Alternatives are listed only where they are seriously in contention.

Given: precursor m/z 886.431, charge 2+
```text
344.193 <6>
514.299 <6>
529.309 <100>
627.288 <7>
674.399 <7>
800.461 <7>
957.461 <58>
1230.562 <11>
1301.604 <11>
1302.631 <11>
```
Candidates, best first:
1. GGSGLVASWPTDDPGISR - 0.60
Precursor neutral mass: 1770.847 Da
Fragment matches:
529.309: y5+
957.461: y9+
1230.562: y11+
1301.604: y12+

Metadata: Sample origin: Pseudomonas aeruginosa PAO1. Sample conditions: material: cells; medium: M9 minimal medium; time: 16 h (mid-log phase). The digesting enzyme was trypsin. Acquired on Q Exactive.